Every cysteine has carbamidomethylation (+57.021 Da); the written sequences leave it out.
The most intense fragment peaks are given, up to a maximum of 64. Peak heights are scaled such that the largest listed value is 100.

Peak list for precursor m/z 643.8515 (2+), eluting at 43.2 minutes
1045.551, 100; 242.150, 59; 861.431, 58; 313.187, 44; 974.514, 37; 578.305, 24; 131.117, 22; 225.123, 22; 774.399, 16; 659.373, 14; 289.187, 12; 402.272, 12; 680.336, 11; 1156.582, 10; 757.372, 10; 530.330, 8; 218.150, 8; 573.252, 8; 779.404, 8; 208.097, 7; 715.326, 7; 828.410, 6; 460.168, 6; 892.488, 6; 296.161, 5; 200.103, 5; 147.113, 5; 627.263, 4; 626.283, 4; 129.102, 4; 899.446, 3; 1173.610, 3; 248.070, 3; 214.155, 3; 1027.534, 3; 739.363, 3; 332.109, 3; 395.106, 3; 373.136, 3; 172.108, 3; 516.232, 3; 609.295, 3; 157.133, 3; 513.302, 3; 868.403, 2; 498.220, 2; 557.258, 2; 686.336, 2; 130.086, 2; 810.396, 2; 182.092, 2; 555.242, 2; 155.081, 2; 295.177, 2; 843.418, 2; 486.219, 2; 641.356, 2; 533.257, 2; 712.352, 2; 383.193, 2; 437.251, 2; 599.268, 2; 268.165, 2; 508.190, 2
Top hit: IQALSDEQLAAK [99%]
Theoretical neutral mass: 1285.6878 Da | Error: +0.5 ppm | Share of listed intensity explained: 79% | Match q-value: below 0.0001 | Protein match: Protein translocase subunit SecA (KIW84_052581, A0A9D5AFF7) | Protein's organism: Pisum sativum | Order not fixed by the main ion series: none
Peak assignments: 147.113 y1+ | 218.150 y2+ | 289.187 y3+ | 402.272 y4+ | 530.330 y5+ | 659.373 y6+ | 774.399 y7+ | 861.431 y8+ | 974.514 y9+ | 1045.551 y10+ | 1173.610 y11+ | 242.150 b2+ | 313.187 b3+ | 513.302 b5+ | 757.372 b7+ | 129.102 y1-H2O+ | 130.086 y1-NH3+ | 641.356 y6-H2O+ | 843.418 y8-H2O+ | 1027.534 y10-H2O+ | 1156.582 y11-NH3+ | 578.305 y11-H2O++ | 225.123 b2-NH3+ | 295.177 b3-H2O+ | 296.161 b3-NH3+ | 739.363 b7-H2O+ | 868.403 b8-NH3+ | 214.155 a2+ | 172.108 internal-QA-CO | 200.103 internal-QA | 332.109 internal-SDE | 373.136 internal-DEQ | 460.168 internal-SDEQ | 486.219 internal-DEQL

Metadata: Sampled organism(s): Lathyrus oleraceus. Conditions of this sample: material: chloroplast membrane fraction; extract: sucrose gradient membrane fraction, in-gel tryptic digest. The digest was prepared with trypsin. What were the spectra measured on? Orbitrap Eclipse.